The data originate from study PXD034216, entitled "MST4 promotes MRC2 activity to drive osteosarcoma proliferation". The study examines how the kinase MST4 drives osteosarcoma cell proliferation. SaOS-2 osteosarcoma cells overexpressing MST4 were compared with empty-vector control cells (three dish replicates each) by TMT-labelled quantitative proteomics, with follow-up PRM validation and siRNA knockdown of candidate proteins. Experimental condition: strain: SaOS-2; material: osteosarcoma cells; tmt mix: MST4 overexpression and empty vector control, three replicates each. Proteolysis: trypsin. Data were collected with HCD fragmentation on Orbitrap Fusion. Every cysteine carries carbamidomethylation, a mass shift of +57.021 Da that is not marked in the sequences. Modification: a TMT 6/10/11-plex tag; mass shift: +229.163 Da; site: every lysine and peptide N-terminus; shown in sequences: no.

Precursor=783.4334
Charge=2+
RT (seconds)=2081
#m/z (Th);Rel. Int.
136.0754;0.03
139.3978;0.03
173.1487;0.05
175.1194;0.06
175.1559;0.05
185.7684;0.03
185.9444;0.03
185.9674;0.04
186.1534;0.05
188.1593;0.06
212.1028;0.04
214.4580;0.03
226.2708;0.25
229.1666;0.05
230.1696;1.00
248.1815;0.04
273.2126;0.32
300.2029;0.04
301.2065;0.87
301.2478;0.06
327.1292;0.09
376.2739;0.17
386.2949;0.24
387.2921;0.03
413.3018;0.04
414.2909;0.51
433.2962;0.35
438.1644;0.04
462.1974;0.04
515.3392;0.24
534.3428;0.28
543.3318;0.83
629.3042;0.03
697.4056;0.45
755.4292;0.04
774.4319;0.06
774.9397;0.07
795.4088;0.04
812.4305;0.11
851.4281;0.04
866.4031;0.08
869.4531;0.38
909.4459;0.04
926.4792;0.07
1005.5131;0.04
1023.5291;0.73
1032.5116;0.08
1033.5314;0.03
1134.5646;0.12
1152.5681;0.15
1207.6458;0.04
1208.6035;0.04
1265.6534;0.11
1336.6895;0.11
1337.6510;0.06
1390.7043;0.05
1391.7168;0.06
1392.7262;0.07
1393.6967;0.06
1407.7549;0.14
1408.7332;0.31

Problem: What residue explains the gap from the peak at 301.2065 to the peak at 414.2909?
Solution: A gap of 113.0844 fits leucine or isoleucine (L/I), residue mass 113.0841.

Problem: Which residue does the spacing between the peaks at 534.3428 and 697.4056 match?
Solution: The match is tyrosine (Y): gap 163.0628, residue mass 163.0633.

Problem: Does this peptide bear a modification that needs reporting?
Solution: No, nothing to report.

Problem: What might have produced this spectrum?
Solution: AIEPNDYTGK
Confidence: 0.99
Competing matches: none in contention

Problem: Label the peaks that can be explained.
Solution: 376.2739: y1, 433.2962: y2, 534.3428: y3, 697.4056: y4, 812.4305: y5, 926.4792: y6, 1023.5291: y7, 1152.5681: y8, 1265.6534: y9, 301.2065: b1, 414.2909: b2, 543.3318: b3, 869.4531: b6, 1032.5116: b7, 795.4088: y5-NH3, 909.4459: y6-NH3, 1005.5131: y7-H2O, 1134.5646: y8-H2O, 273.2126: a1, 386.2949: a2, 515.3392: a3, 212.1028: internal-PN, 327.1292: internal-PND, 136.0754: Imm-Y, 230.1696: tag ion